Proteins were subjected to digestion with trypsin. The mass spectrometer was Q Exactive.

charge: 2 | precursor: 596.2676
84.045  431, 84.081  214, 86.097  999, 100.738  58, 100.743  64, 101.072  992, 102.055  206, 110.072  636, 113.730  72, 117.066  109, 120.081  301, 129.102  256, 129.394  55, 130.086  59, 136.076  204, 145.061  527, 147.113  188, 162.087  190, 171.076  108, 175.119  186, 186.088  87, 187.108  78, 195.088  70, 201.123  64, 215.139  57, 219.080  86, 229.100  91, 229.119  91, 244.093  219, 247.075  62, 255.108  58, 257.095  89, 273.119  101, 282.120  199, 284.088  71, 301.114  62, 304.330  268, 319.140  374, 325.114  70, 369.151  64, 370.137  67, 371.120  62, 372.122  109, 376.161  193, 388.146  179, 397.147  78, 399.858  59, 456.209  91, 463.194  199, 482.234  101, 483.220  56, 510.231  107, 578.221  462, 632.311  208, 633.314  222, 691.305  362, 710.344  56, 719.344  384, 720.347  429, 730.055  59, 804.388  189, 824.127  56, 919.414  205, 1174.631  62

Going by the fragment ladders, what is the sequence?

The precursor's neutral mass is 1190.521 Da, given m/z 596.2676 and charge 2+.

Start at 19.018 (water plus a proton) and follow the y series from the C-terminus:
y2 319.140: +300.122 = possibly H + Y, or N + W
y3 376.161: +57.021 = G
y4 463.194: +87.033 = S
y5 578.221: +115.027 = D
y6 691.305: +113.084 = L/I
y7 804.388: +113.083 = L/I
y8 919.414: +115.026 = D
Going from the last y ion to the whole peptide (MH+): 272.11 = an open gap

Beginning at a proton (1.007), read the b ions from the N-terminus:
b2 145.061: +144.054 = possibly G + S
b3 273.119: +128.058 = Q
b4 388.146: +115.027 = D

So far the sequence reads <gap 144.054>QDLLDSG<gap 300.122>, with masses in place of the unread parts. L stands for leucine or isoleucine, which have the same mass.

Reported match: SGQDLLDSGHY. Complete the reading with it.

Gap 144.054 -> SG (144.053)
Gap 300.122 -> HY (300.122)
The whole peptide comes to 1190.520 Da, against 1190.521 measured.

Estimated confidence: 99%
Assignments:
84.05 → immonium Q-NH3
86.10 → immonium L/I
101.07 → immonium Q
110.07 → immonium H
117.07 → a2
136.08 → immonium Y
145.06 → b2
186.09 → int GQ
195.09 → int GH
201.12 → int DL-CO
229.12 → int DL
244.09 → int QD
255.11 → b3-H2O
273.12 → b3
282.12 → int SGH
301.11 → int GQD
319.14 → y2
370.14 → b4-H2O
371.12 → b4-NH3
376.16 → y3
388.15 → b4
397.15 → int DSGH
463.19 → y4
483.22 → b5-H2O
578.22 → y5
691.31 → y6
804.39 → y7
919.41 → y8